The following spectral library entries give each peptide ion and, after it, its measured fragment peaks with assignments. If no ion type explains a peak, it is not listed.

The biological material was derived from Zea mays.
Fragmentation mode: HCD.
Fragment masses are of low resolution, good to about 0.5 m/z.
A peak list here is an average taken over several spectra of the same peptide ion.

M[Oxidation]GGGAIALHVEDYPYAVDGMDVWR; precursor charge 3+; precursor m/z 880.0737
136.00/38 imm. Y
159.11/35 imm. W
175.17/29 y1
187.18/11 b2-H2O
205.14/17 b2
361.28/13 y2
390.26/13 b5
460.36/30 y3
546.35/10 a7
575.45/29 y4
584.49/27 b12^2+
655.11/20 y11^2+
714.61/17 b14^2+
763.46/100 y6
764.47/36 y6 13C
831.63/14 b16^2+
977.55/75 y8
978.54/33 y8 13C
1030.60/12 y9-H2O
1034.60/16 b11-H2O
1035.75/12 b11-H2O 13C
1048.59/72 y9
1049.57/34 y9 13C
1149.61/21 b12-H2O
1150.69/13 b12-H2O 13C
1167.64/27 b12
1168.62/15 b12 13C
1211.65/38 y10
1212.61/20 y10 13C
1308.71/51 y11
1309.70/39 y11 13C
1330.72/33 b13
1331.72/18 b13 13C
1471.76/11 y12
How sure: 99%

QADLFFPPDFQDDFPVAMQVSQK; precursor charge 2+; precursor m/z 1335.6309
275.27/4 y2
362.32/23 y3
400.28/8 a4
411.27/29 b4-NH3
412.23/11 b4-NH3 13C
428.28/14 b4
461.35/14 y4
547.37/9 a5
557.41/14 b5-H2O
558.33/14 b5-NH3
559.40/6 b5-NH3 13C
571.44/6 y5-H2O
575.37/17 b5
589.43/11 y5
590.43/4 y5 13C
720.43/16 y6
722.50/10 b6
791.51/20 y7
916.57/9 b8
975.27/100 y17^2+
987.61/37 y9
988.62/14 y9 13C
1134.70/25 y10
1135.72/9 y10 13C
1249.71/11 y11
1364.76/8 y12
1475.78/4 y13-NH3
1492.82/3 y13
1639.89/6 y14
1931.92/5 y17-NH3
How sure: 99%

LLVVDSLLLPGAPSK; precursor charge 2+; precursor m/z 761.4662
129.11/26 y1-H2O
234.12/20 y2
326.20/49 b3
331.13/100 y3
459.17/19 y5
538.26/24 y6-H2O
540.30/22 b5
669.28/72 y7
670.33/19 y7 13C
782.44/36 y8
982.52/25 y10
1097.56/43 y11
1098.57/22 y11 13C
1120.53/28 b11
1196.63/33 y12
How sure: 99%